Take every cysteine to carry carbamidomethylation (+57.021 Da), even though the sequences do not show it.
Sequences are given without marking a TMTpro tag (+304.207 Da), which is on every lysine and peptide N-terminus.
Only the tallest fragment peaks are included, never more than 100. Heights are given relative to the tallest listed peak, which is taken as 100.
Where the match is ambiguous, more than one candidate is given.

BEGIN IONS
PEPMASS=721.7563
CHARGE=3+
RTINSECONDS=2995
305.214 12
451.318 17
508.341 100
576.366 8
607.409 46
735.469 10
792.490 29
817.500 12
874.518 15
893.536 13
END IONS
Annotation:
451.32 → y1 +K
508.34 → y2 +G
607.41 → y3 +V
735.47 → y4 +Q
792.49 → y5 +G
893.54 → y6 +T
817.50 → b4
874.52 → b5 +G
305.21 → whole tag
Proposed sequence: VRAWGPGLETGQVGK [99%]
PTMs: only the fixed ones
Mass error: +0.6 ppm
Intensity explained: 97%
Cleavages seen: 8 of 14
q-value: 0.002
Source protein: Filamin-C (FLNC, Q14315)
Species: Homo sapiens
Observed mass: 2162.247 Da

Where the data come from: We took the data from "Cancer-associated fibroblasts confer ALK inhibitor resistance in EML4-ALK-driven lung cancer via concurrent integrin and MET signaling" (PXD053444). Sample species: Homo sapiens. Conditions of this sample: run type: fraction series; extract: whole proteome (no phospho-enrichment); tmt channels: vehicle (DMSO) or ALK inhibitor (AL1), monoculture or coculture with fibroblasts, 4 replicates each; fraction: 21. For digestion, trypsin was used. Acquisition instrument: Q Exactive.